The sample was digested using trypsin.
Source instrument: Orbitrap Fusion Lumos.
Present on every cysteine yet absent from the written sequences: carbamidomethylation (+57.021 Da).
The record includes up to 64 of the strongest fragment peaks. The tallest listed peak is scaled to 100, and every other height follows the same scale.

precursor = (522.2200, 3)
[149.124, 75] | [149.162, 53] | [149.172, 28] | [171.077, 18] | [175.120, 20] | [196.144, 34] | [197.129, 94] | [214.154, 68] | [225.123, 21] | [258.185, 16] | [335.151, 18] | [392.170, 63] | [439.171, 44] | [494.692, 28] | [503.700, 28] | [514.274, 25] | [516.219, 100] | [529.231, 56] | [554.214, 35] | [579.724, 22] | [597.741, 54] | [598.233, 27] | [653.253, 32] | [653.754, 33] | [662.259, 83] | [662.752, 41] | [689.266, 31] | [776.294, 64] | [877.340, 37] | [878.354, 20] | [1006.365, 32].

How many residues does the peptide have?
13 residues long.

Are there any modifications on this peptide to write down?
No modification to report.

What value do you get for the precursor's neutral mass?
M = (m/z − 1.00728) × 3 = 1563.638 Da.

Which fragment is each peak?
175.120 [y(1)], 214.154 [a(2)], 225.123 [b(2)-17], 335.151 [y(2)], 392.170 [y(3)], 439.171 [y(7)^2], 494.692 [y(8)-18^2], 503.700 [y(8)^2], 516.219 [precursor-18^3], 529.231 [y(4)], 554.214 [y(9)^2], 597.741 [y(10)^2], 653.253 [y(11)-18^2], 653.754 [y(11)-17^2], 662.259 [y(11)^2], 689.266 [y(5)], 776.294 [y(6)], 877.340 [y(7)], 1006.365 [y(8)]

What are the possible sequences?
QIESTETSCHGCR
How sure: 99%
Other contenders: none

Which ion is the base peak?
Peak m/z 516.219 -> precursor-18^3: the whole peptide after loss of water.